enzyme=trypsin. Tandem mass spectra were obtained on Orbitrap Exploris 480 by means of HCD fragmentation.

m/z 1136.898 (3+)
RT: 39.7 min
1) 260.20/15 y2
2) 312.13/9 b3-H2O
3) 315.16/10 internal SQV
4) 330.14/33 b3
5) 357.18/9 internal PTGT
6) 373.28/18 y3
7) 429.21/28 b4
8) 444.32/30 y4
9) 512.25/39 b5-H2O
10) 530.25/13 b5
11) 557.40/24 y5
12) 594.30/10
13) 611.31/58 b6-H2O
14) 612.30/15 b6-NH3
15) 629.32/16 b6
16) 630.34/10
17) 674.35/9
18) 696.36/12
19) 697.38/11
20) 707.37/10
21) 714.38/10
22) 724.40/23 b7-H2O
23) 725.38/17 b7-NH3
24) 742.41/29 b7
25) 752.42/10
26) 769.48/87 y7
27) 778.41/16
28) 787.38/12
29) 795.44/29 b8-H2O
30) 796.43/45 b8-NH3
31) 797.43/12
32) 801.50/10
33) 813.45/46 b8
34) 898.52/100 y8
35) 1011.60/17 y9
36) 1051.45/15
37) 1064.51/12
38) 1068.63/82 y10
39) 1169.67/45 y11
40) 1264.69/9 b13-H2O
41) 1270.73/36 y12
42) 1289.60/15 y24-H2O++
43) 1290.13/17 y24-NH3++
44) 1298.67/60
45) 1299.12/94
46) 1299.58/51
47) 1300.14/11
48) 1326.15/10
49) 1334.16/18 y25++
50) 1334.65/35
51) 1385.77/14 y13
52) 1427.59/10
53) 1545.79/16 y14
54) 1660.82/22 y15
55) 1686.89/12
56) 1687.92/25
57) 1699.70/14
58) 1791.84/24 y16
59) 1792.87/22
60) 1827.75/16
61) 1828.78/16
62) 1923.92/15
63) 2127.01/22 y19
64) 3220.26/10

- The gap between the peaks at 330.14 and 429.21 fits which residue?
  Observed 99.07, residue mass 99.07, matched to valine (V).

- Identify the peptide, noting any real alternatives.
  NSQVTVLAPTGTIGFMMDC[Carbamidomethyl]DTTGIEPDIALIK
Reliability: 99%

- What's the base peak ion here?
  m/z 898.52 is labelled y8, which refers to the last 8 residues (EPDIALIK), charge 1+.

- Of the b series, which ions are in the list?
  b3, b4, b5, b6, b7 and b8.

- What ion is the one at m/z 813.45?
  Peak m/z 813.45 -> b8: the first 8 residues (NSQVTVLA), charge 1+.